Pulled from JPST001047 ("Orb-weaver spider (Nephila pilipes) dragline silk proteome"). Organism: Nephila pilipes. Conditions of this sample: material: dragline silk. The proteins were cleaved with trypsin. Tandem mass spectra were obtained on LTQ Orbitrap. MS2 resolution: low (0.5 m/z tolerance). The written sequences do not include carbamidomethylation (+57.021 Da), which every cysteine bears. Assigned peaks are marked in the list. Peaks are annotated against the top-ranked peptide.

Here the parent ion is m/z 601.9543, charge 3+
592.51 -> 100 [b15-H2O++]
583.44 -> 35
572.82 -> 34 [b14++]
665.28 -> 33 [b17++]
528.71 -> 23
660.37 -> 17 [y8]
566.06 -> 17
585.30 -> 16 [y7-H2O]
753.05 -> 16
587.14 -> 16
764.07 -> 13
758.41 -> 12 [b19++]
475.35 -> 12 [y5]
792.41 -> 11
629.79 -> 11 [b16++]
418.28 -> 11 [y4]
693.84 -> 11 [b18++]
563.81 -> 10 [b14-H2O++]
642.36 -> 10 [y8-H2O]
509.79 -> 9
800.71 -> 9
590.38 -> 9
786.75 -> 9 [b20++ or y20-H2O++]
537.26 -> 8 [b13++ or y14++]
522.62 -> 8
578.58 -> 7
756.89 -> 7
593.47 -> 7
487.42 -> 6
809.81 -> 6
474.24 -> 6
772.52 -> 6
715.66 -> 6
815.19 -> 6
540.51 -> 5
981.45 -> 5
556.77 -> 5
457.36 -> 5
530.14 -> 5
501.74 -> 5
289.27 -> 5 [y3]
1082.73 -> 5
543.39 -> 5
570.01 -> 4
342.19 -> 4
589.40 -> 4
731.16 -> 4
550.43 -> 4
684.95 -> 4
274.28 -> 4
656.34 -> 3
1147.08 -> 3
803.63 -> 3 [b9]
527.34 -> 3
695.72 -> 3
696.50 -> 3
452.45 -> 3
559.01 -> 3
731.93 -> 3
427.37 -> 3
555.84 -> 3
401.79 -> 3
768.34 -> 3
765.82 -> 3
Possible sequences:
  RGYGPGSGAGAAAAGGAGEGGR	secure
Calculated mass: 1802.8408 Da
Error: +0.1 ppm
Backbone bonds with an ion: 6 of 21
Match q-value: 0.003
Protein: Major ampullate spidroin 3C variant 1 (MaSp3C1, A0A8X6USJ2)
Taxon: Nephila pilipes
Observed mass: 1802.841 Da
Cleavage: one end was not made by the enzyme
Order taken from the database: R1-A9, G10-A14, G20-R22